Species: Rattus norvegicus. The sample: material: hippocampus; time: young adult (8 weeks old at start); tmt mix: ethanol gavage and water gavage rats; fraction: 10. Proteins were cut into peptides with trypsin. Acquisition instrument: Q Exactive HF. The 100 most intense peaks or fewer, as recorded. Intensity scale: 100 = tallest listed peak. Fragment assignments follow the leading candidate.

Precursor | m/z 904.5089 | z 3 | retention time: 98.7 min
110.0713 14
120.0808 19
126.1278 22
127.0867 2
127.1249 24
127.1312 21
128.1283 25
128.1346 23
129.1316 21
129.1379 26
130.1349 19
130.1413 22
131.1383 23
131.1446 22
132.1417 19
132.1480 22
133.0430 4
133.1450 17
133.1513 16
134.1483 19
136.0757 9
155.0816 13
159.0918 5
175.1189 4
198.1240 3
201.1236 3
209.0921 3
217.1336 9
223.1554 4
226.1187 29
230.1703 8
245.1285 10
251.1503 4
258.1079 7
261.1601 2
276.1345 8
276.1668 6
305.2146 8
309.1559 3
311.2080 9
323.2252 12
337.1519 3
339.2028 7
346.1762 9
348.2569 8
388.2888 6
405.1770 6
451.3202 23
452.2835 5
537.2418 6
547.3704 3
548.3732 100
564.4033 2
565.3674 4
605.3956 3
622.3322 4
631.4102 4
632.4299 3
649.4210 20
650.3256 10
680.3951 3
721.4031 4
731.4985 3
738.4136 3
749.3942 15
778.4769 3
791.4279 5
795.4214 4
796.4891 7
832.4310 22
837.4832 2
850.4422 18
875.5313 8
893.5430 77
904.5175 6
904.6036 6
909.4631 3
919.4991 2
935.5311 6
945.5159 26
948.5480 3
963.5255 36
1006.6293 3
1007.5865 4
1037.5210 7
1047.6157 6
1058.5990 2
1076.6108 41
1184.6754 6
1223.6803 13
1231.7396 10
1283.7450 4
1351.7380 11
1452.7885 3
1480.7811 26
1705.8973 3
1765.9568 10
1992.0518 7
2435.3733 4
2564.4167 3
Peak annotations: y1 451.3202; y2 548.3732; y3 649.4210; y4 796.4891; y5 893.5430; y6 1006.6293; y9 1231.7396; b2 251.1503; b5 537.2418; b6 650.3256; b7 749.3942; b8 850.4422; b9 963.5255; b10 1076.6108; b11 1223.6803; b12 1351.7380; b13 1480.7811; b16 1705.8973; y3-H2O 631.4102; y4-H2O 778.4769; y5-H2O 875.5313; b8-H2O 832.4310; b9-H2O 945.5159; b10-H2O 1058.5990; a2 223.1554; a6 622.3322; a7 721.4031; a9 935.5311; a13 1452.7885; internal PG-CO 127.0867; internal PG 155.0816; internal VT 201.1236; internal PF-CO 217.1336; internal PGA 226.1187; internal PF 245.1285; internal QE 258.1079; internal IF 261.1601; internal FQ 276.1345; internal PGAL 339.2028; internal PFT 346.1762; internal FQE 405.1770; H immonium 110.0713; F immonium 120.0808; tag ion 305.2146; tag reporter 126.1278; tag reporter 127.1249; tag reporter 127.1312; tag reporter 128.1283; tag reporter 128.1346; tag reporter 129.1316; tag reporter 129.1379; tag reporter 130.1349; tag reporter 130.1413; tag reporter 131.1383; tag reporter 131.1446; tag reporter 132.1417; tag reporter 132.1480; tag reporter 133.1450; tag reporter 133.1513; tag reporter 134.1483
Best match: HIGNDIVTIIFQEPGALPFTPK[+304.2071]
Conf.: 99%
Modified residues: a TMTpro tag on K22
Molecular formula: C121[13C]7H200N28[15N]2O34
Theoretical neutral mass: 2710.5019 Da
Precursor neutral mass: 2710.505 Da